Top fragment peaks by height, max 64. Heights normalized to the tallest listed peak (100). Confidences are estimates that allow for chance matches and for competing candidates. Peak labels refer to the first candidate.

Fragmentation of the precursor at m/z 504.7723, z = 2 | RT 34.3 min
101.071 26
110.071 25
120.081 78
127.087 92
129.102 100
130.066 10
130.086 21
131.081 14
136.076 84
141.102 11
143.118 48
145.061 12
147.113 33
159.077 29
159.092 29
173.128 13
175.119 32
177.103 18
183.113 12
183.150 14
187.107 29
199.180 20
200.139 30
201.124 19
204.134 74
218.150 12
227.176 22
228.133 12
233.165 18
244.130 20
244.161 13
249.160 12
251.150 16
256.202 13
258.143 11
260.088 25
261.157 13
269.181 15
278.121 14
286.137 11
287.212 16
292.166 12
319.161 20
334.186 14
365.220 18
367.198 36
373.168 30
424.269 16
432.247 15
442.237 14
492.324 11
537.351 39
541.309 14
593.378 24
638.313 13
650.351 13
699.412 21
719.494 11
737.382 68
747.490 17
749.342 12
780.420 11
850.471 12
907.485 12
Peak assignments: 147.113 [y_1], 218.150 [y_2], 365.220 [y_3], 650.351 [y_5], 737.382 [y_6], 850.471 [y_7], 907.485 [y_8], 159.077 [b_2], 129.102 [y_1-H2O], 130.086 [y_1-NH3], 200.139 [y_2-H2O], 201.124 [y_2-NH3], 131.081 [a_2], 258.143 [internal GIS], 120.081 [imm(F)]
Peptide: TGISD(+57.02)LFAK
Posterior probability: 0.75
Runners-up: none of these (confidence 0.25)

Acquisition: This one is from Equus caballus. Sample details: material: embryo (conceptus). enzyme=trypsin. Data were collected with HCD fragmentation on Q Exactive HF.